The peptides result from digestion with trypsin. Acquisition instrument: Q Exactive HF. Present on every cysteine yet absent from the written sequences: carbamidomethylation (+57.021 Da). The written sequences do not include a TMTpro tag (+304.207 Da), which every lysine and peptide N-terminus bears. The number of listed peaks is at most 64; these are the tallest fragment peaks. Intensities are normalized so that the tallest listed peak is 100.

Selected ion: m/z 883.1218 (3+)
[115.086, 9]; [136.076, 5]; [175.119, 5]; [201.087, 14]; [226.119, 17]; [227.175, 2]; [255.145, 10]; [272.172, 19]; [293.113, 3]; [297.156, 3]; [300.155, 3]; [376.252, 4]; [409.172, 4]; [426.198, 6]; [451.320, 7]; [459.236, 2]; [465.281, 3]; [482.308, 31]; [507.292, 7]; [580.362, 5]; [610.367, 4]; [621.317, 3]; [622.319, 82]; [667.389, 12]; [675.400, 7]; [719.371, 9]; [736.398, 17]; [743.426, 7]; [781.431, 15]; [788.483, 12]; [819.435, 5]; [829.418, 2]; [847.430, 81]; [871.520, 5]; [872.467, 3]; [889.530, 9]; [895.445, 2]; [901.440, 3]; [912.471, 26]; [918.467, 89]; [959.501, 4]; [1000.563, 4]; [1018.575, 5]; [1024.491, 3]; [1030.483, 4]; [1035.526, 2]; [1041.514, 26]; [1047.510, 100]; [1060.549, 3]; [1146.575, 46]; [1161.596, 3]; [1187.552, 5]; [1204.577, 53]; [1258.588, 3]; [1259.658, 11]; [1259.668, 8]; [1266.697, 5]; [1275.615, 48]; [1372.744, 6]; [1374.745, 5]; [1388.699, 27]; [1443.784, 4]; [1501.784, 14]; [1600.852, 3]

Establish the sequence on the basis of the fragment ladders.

The uncharged mass of the precursor at m/z 883.1218 (3+) is 2646.344 Da.

y ladder, read from the C-terminal end, beginning with water plus a proton (19.018):
y1 175.119: +156.101 = R
y2 272.172: +97.053 = P
y4 482.308: +210.136 = tentatively L/I + P, order unknown
y5 610.367: +128.059 = Q
y6 667.389: +57.022 = G
y7 781.431: +114.042 = N
y8 912.471: +131.040 = M
y9 1041.514: +129.043 = E
y10 1204.577: +163.063 = Y
y11 1275.615: +71.038 = A
y12 1388.699: +113.084 = L/I
y13 1501.784: +113.085 = L/I
y14 1600.852: +99.068 = V
Whole peptide (MH+) minus the last y ion: 1046.50 = an unassigned stretch

b-ion ladder, read starting at the N-terminus, from a single proton (1.007):
b1 376.252: +375.245 = A with the terminal +304.21
b2 507.292: +131.040 = M
b3 622.319: +115.027 = D
b4 719.371: +97.052 = P
b5 847.430: +128.059 = Q
b6 918.467: +71.037 = A
b7 1047.510: +129.043 = E
b8 1146.575: +99.065 = V
b9 1259.658: +113.083 = L/I
b10 1372.744: +113.086 = L/I
b11 1443.784: +71.040 = A

These singly charged ions give only part of the sequence: AMDPQAEVLLAYEMNGQ[gap 210.136]PR. L is written for L/I.

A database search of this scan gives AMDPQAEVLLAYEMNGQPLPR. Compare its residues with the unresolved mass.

Gap 210.136 -> PL (210.137)
The whole peptide comes to 2646.347 Da, against 2646.344 measured.

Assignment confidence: confident, 99%
Ions assigned: imm. Y (136.076); y1 (175.119); internal AE (201.087); internal PQ (226.119); internal LL (227.175); y2-NH3 (255.145); y2 (272.172); internal YE (293.113); internal PQA (297.156); internal AEV (300.155); b1 (376.252); internal PQAE (426.198); y4-NH3 (465.281); y4 (482.308); b2 (507.292); y5 (610.367); b3 (622.319); y6 (667.389); b4 (719.371); y7 (781.431); a5 (819.435); b5-H2O (829.418); b5 (847.430); y8-NH3 (895.445); b6-NH3 (901.440); y8 (912.471); b6 (918.467); y9-NH3 (1024.491); b7-NH3 (1030.483); y9 (1041.514); b7 (1047.510); b8 (1146.575); y10-NH3 (1187.552); y10 (1204.577); y11-NH3 (1258.588); b9 (1259.658); y11 (1275.615); b10 (1372.744); y12 (1388.699); b11 (1443.784); y13 (1501.784); y14 (1600.852)
Apparently also in the isolation window: IQEITEQLDITTSEYEK (3+, m/z 883.48): y1 (451.320); y2 (580.362); b3 (675.400); y3 (743.426); b4 (788.483); y4 (872.467); b5 (889.530); y5 (959.501); b6 (1018.575); y6 (1060.549); y7 (1161.596); b9 (1374.745)